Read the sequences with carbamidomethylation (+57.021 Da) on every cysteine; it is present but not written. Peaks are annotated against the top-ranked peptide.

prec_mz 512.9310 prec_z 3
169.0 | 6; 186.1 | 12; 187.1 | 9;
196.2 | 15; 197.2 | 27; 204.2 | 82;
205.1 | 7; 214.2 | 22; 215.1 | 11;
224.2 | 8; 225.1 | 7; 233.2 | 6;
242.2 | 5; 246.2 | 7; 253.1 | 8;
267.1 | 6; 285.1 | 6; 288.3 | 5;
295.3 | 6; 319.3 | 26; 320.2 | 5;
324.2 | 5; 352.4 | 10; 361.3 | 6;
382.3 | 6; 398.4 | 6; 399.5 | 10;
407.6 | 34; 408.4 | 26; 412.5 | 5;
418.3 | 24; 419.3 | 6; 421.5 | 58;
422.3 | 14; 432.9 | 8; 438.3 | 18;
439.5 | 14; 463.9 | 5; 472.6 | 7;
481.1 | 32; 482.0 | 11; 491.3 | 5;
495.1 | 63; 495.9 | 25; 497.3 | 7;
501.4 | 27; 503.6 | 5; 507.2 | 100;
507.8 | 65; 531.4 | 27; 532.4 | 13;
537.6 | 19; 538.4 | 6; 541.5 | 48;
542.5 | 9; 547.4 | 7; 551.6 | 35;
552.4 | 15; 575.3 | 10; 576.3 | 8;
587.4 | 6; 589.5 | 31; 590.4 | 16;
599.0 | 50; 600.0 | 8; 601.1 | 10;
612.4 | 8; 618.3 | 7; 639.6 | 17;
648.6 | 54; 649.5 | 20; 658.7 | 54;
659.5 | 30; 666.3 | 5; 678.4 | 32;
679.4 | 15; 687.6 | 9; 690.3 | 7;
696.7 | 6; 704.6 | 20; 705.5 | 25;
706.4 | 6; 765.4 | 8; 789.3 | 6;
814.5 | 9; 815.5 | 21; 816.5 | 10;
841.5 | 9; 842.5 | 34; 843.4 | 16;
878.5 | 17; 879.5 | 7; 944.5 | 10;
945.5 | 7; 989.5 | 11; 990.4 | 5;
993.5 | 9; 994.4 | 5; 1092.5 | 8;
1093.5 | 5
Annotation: {"y2 +GK": 204.2, "y3 +N[+0.9840]": 319.3, "y4 +V": 418.3, "y5 +L": 531.4, "y6 +F": 678.4, "y7 +H": 815.5, "y8 +E": 944.5, "y9^2 +H": 541.5, "y10^2 +D": 599.0, "y11^2 +V": 648.6, "y11^3": 432.9, "b2 +QL": 242.2, "y2-H2O": 186.1, "b2-H2O": 224.2, "b3-NH3": 324.2, "b4-H2O": 438.3, "b7-H2O": 841.5, "a2": 214.2, "p-H2O^3": 507.2, "y4 iso1": 419.3, "y5 iso1": 532.4, "y6 iso1": 679.4, "y7 iso1": 816.5, "y8 iso1": 945.5}
Suggested sequence: QLVDHEHFLVN[+0.9840]GK
Estimated probability: 0.99
Other candidates: none in contention
PTMs: deamidation on N11
Mass error: -1.3 ppm
Matched intensity: 36%
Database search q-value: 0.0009

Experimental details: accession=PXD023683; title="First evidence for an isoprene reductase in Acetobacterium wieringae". Sample conditions: organism: enrichment culture (Acetobacterium wieringae and Comamonas sp.); material: cells; medium: H2/bicarbonate minimal medium; treatment: isoprene; time: 10 days. Digestion protease: trypsin. Instrument: Orbitrap Fusion Lumos, HCD. MS2 resolution: low (0.5 m/z tolerance).